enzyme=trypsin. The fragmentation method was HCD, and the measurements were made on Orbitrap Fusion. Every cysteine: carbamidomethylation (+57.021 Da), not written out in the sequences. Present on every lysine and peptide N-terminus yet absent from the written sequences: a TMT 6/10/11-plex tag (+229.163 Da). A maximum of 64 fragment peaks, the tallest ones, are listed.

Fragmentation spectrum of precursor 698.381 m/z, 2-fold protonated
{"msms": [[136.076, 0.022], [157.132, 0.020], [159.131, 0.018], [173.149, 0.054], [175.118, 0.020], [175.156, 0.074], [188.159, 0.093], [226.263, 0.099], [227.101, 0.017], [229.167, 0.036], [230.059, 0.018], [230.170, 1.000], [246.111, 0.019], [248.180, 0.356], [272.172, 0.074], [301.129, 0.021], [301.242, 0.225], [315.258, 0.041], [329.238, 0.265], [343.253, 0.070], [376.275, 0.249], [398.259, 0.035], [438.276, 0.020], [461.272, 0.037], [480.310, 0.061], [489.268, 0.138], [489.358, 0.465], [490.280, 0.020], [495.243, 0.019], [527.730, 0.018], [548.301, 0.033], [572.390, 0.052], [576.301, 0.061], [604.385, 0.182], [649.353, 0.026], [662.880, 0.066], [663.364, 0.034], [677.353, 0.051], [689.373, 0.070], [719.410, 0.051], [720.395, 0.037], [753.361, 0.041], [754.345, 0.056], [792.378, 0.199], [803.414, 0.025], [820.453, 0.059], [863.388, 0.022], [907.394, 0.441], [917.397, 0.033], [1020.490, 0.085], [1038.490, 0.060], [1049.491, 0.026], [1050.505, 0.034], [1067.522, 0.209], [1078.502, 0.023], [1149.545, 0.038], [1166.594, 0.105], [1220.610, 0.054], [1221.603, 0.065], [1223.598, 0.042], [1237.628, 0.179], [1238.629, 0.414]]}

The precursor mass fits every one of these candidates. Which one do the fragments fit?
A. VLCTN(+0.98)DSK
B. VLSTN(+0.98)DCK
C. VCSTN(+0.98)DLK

C
The matched b and y ions number 4 for A, 4 for B and 13 for C.

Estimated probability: 99%
Explained peaks: 230.170: cleaved tag; 489.358: y2; 907.394: b6; 329.238: b1; 376.275: y1; 301.242: a1; 1067.522: y7; 792.378: b5; 604.385: y3; 489.268: b2; 1020.490: b7; 689.373: prec-H2O 2+; 576.301: b3; 820.453: y5; 719.410: y4; 677.353: b4; 461.272: a2; 1050.505: y7-NH3; 548.301: a3; 649.353: a4